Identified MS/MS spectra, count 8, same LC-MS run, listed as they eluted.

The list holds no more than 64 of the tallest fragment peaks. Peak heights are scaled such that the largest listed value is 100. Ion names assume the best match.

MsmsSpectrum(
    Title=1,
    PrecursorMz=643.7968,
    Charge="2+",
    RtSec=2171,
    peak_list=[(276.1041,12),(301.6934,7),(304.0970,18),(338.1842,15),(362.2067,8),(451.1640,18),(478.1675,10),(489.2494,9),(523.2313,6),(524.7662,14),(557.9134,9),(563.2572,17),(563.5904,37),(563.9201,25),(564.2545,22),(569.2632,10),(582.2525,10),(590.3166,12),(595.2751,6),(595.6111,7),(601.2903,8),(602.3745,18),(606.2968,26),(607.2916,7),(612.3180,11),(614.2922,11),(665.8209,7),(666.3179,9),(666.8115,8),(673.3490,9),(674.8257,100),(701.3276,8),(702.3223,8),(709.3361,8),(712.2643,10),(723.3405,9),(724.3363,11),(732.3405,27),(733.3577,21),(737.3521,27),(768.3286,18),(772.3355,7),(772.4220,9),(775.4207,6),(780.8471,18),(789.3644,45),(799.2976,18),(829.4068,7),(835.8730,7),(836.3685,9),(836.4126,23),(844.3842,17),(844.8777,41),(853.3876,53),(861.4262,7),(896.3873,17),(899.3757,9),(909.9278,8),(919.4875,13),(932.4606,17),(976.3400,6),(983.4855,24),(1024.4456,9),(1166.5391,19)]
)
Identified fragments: a2 276.10, b2 304.10, y3 362.21, b3 451.16, y5 590.32, y6-CH4SO 673.35, y6 737.35, y7-CH4SO 772.42, y7 836.41, y8-CH4SO 919.49, y8 983.49
Peptide call: C[+71.0371]EFVM[+15.9949]EVTNK
Reliability: very likely
Close rivals: none in contention
Modifications: propionamide on C1 and oxidation on M5
Calculated monoisotopic mass: 1285.5683 Da
Mass error: +8.4 ppm
Explained intensity: 17%

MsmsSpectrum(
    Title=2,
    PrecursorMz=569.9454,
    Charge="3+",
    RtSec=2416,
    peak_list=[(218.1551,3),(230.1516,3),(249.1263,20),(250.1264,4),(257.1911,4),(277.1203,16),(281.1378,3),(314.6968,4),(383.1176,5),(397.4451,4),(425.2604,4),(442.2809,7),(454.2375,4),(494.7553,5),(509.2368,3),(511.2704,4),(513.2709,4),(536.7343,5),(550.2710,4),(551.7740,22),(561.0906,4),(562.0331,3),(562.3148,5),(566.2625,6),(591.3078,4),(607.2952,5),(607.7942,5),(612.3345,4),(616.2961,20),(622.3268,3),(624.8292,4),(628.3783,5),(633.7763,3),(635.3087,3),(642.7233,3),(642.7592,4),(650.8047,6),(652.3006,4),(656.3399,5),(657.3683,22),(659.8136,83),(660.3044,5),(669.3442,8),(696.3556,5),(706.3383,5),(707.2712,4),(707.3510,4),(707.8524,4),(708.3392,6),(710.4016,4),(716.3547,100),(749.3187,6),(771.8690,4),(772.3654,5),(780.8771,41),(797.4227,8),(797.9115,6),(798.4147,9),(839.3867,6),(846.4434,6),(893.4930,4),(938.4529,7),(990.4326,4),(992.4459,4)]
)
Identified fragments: a2 249.13, b2 277.12, y4 442.28, y8^2+ 494.76, y9^2+ 551.77, y10-H2O^2+ 607.30, y10-H2O^2+ M+1 607.79, y10^2+ 616.30, b10^2+ 633.78, y11-H2O^2+ 650.80, y11^2+ 659.81, y12-H2O^2+ 707.35, y12-H2O^2+ M+1 707.85, y6-NH3 710.40, y12^2+ 716.35, y13-H2O^2+ 771.87, y13-NH3^2+ 772.37, y13^2+ 780.88, y7-NH3 797.42
Peptide call: FELSENC[+71.0371]SERPGLR
Reliability: near certain
Close rivals: none in contention
Modifications: propionamide on C7
Calculated monoisotopic mass: 1706.8046 Da
Mass error: +5.7 ppm
Explained intensity: 62%

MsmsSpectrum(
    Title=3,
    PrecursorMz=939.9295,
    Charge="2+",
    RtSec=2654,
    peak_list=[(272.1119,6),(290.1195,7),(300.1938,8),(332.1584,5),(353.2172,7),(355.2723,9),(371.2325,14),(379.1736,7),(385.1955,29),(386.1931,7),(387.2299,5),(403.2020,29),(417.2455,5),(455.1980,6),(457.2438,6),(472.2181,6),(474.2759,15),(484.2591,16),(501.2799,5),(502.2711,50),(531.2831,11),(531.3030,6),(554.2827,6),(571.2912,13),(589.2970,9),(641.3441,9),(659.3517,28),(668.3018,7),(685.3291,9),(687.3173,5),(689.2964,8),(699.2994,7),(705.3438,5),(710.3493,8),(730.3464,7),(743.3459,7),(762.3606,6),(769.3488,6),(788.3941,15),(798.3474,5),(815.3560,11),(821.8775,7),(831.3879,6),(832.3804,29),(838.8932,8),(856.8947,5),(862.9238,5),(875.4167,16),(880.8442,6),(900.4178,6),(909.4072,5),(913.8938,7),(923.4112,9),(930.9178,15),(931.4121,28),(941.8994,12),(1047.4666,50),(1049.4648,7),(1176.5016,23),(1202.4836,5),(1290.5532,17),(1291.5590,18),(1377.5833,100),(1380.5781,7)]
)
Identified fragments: b3 290.12, int SLV 300.19, b4-H2O 385.20, b4 403.20, y3 417.25, a5 474.28, b5-H2O 484.26, b5 502.27, y4 531.28, b6-H2O 571.29, b6 589.30, y5-H2O 641.34, y5 659.35, b7-H2O 685.33, y12^2+ 689.30, y6 788.39, b8-NH3 815.36, b8 832.38, y15^2+ 838.89, y7 875.42, parent-H2O^2+ 930.92, parent-NH3^2+ 931.41, y9 1047.47, y10 1176.50, b12-H2O 1202.48, y11 1290.55, y11 M+1 1291.56, y12 1377.58
Peptide call: AMSLVSNEGDSEQNEIR
Reliability: near certain
Close rivals: none in contention
Modifications: none
Calculated monoisotopic mass: 1877.8425 Da
Mass error: +1.0 ppm
Explained intensity: 71%

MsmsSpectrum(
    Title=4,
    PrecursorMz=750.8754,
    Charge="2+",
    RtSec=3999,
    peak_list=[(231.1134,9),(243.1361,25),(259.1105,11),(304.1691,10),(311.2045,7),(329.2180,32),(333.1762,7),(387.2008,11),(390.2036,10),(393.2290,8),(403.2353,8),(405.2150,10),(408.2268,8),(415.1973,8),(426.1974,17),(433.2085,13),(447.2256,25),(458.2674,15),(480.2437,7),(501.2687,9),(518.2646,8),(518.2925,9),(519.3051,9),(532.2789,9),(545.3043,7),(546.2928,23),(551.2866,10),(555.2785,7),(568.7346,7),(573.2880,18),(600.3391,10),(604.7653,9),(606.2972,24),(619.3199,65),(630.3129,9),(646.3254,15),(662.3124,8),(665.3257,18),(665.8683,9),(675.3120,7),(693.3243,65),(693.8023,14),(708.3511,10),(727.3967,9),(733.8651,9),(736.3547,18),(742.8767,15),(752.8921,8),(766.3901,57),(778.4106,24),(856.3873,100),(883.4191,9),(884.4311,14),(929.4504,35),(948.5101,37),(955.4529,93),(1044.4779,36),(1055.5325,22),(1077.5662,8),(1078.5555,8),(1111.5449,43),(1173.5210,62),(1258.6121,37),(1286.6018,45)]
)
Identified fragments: b2 243.14, y3 333.18, b3 390.20, int FGVV 403.24, int EFGV 433.21, b4 447.23, b5 546.29, y5 606.30, y6-H2O 675.31, y6 693.32, y7 856.39, y8 955.45, y10 1111.54, y11 1258.61
Peptide call: IEFGVVYSC[+71.0371]VEGK
Reliability: near certain
Close rivals: none in contention
Modifications: propionamide on C9
Calculated monoisotopic mass: 1499.7330 Da
Mass error: +2.2 ppm
Explained intensity: 37%
Likely co-fragmented peptide: SKIEDYFPEFAR [z=2] - b3 329.22, b5 573.29, y5 619.32, b6 736.35, y6 766.39, b7 883.42, y7 929.45, y8 1044.48, y9 1173.52, y10 1286.60

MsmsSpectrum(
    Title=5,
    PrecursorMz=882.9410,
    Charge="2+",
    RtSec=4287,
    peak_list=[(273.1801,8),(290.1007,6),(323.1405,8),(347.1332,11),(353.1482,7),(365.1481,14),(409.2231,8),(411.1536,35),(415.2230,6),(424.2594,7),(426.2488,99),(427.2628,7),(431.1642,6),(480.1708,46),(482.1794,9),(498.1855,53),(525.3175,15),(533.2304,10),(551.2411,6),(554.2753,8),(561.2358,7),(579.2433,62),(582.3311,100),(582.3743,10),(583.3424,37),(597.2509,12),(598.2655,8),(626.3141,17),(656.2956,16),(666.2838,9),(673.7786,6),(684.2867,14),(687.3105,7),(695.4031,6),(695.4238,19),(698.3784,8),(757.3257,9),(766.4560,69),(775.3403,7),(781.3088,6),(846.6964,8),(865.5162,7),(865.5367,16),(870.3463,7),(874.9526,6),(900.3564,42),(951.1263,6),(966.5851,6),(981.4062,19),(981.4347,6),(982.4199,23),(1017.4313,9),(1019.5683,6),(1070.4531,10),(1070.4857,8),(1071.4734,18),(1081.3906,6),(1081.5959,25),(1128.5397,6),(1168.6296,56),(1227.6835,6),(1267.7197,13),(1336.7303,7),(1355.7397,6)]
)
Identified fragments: int SDS 290.10, y4-NH3 409.22, b4 411.15, y4 426.25, b5-H2O 480.17, b5 498.19, y5 525.32, b6-H2O 579.24, y6 582.33, b6 597.25, b7-H2O 666.28, b7 684.29, y7 695.42, y8 766.46, b8-H2O 781.31, y9 865.52, b9 900.36, y10 966.59, b10-H2O 981.41, b11 1070.45, y11 1081.60, y12 1168.63, y13 1267.72, y14-H2O 1336.73
Peptide call: [-17.0265]-QPSDSVSDTVALGVPGPR
Reliability: near certain
Close rivals: none in contention
Modifications: cyclisation to pyroglutamate on the N-terminus
Calculated monoisotopic mass: 1763.8690 Da
Mass error: -0.9 ppm
Explained intensity: 66%

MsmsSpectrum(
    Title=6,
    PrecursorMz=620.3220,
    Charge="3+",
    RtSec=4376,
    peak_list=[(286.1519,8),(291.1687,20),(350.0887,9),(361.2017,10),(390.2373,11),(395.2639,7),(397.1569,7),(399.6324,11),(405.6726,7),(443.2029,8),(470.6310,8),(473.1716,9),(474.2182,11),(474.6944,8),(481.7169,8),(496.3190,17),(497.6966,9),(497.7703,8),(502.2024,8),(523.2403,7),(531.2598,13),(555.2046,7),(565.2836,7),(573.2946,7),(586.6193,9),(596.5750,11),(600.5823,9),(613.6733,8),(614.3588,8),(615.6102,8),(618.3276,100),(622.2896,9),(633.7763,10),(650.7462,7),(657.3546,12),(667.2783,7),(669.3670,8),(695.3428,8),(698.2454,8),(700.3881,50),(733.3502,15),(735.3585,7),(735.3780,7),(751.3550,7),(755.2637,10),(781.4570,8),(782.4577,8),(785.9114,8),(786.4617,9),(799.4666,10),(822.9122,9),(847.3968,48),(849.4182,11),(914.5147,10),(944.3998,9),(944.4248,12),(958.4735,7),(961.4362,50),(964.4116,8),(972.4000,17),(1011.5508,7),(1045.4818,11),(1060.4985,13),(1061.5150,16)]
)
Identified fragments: y3 291.17, y4 390.24, b5-H2O 496.32, y6 618.33, b7 700.39, y7 733.35, b8-H2O 781.46, b8 799.47, y8 847.40, y9-NH3 944.42, y9 961.44, y10 1060.50
Peptide call: LITSVADVVNNDPMVGSK
Reliability: very likely
Close rivals: none in contention
Modifications: none
Calculated monoisotopic mass: 1857.9506 Da
Mass error: -3.5 ppm
Explained intensity: 44%

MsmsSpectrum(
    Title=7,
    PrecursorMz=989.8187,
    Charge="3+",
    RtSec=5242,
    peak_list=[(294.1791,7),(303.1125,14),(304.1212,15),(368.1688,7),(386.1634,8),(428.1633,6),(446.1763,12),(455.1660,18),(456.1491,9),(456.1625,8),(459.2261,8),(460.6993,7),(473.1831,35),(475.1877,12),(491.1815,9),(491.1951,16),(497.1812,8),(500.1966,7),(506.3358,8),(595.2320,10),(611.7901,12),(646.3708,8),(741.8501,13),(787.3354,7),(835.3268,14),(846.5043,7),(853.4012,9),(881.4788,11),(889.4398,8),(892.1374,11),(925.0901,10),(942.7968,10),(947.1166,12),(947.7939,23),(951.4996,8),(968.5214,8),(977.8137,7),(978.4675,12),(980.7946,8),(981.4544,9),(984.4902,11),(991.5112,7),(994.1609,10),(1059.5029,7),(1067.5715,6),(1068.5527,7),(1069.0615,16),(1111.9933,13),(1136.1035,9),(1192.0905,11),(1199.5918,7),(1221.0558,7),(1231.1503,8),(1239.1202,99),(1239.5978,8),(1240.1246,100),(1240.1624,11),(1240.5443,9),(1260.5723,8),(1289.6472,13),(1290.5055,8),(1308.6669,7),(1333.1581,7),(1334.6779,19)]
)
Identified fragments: b3 303.11, b5-H2O 473.18, b5 491.20, y8 846.50, y16^2+ 881.48, y19^2+ 1067.57, b20^2+ 1111.99, y22^2+ 1239.12, y23^2+ 1289.65, y12 1308.67, y24^2+ 1333.16
Peptide call: GAC[+71.0371]STPDMPQFEPVKTETMTVSSLAIR
Reliability: very likely
Close rivals: none in contention
Modifications: propionamide on C3
Calculated monoisotopic mass: 2966.4188 Da
Mass error: +5.2 ppm
Explained intensity: 27%

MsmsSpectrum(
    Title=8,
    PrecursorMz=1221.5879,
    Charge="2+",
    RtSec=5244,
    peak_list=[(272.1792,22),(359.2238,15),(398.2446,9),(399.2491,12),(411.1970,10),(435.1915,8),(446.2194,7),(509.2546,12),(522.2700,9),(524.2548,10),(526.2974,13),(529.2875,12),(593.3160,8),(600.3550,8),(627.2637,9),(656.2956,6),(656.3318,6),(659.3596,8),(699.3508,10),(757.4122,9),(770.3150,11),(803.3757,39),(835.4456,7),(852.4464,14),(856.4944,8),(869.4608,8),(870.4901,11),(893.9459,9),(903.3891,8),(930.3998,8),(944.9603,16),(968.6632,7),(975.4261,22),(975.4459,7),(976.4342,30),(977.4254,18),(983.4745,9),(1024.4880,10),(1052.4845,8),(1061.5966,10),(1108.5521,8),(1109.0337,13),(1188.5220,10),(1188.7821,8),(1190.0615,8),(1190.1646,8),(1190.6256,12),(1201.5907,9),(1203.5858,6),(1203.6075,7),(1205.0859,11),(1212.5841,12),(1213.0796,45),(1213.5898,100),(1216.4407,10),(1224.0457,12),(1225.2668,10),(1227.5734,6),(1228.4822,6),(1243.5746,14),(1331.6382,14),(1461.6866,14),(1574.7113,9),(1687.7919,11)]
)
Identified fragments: y4 522.27, b6 656.30, y7 803.38, y16^2+ 893.95, y9 975.43, b9 983.47, y11 1201.59, parent-H2O^2+ 1212.58, parent-NH3^2+ 1213.08, parent-NH3^2+ M+1 1213.59, y14 1574.71, y15 1687.79
Peptide call: [-17.0265]-QVLGQM[+15.9949]VIDEELLGDGHSYSPR
Reliability: very likely
Close rivals: none in contention
Modifications: cyclisation to pyroglutamate on the N-terminus and oxidation on M6
Calculated monoisotopic mass: 2441.1533 Da
Mass error: +3.3 ppm
Explained intensity: 34%

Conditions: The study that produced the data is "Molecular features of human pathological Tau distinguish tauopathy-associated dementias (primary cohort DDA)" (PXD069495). Species: Homo sapiens. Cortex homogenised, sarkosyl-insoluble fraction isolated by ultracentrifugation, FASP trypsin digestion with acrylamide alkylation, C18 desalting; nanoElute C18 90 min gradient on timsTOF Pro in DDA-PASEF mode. Experimental condition: material: cerebral cortex; clinical group: Alzheimer disease; extract: sarkosyl-insoluble fraction. Protease for the digest: trypsin. Instrument: timsTOF Pro.